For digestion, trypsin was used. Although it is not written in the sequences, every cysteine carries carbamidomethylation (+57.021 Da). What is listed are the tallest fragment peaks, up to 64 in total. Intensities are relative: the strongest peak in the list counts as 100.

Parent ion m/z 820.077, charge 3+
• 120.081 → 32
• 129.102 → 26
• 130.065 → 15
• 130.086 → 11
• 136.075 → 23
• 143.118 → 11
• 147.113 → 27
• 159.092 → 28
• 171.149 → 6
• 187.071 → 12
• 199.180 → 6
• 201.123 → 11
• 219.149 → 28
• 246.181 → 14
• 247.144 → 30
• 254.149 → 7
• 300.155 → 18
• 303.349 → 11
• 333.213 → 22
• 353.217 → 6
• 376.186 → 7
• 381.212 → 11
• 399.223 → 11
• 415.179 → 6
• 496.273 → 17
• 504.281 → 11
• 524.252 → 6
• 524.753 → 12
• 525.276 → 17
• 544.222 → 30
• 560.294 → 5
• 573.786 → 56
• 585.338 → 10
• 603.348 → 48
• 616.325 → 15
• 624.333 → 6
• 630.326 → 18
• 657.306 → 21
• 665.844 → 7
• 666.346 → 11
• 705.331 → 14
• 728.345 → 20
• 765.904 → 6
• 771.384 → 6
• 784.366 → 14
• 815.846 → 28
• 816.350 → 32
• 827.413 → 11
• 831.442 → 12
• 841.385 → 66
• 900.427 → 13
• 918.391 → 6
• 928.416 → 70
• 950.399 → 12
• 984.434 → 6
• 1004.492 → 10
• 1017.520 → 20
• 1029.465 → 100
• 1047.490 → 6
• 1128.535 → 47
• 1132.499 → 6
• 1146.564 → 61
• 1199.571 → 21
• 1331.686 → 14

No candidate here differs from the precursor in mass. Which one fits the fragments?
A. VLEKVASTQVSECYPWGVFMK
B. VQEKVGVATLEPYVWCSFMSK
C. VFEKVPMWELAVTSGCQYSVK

Pick C, VFEKVPMWELAVTSGCQYSVK.

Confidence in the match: 0.99
Identified fragments: 120.081: Imm-F | 129.102: y1-H2O | 130.086: y1-NH3 | 136.075: Imm-Y | 147.113: y1 | 159.092: Imm-W | 201.123: internal VT | 219.149: a2 | 246.181: y2 | 247.144: b2 | 333.213: y3 | 376.186: b3 | 415.179: internal PMW | 496.273: y4 | 504.281: b4 | 544.222: internal PMWE | 573.786: b9²⁺ | 585.338: b5-H2O | 603.348: b5 | 624.333: y5 | 630.326: b10²⁺ | 657.306: internal PMWEL | 665.844: b11²⁺ | 728.345: internal PMWELA | 765.904: b13²⁺ | 784.366: y6 | 831.442: b7 | 841.385: y7 | 928.416: y8 | 1017.520: b8 | 1029.465: y9 | 1128.535: y10 | 1146.564: b9 | 1199.571: y11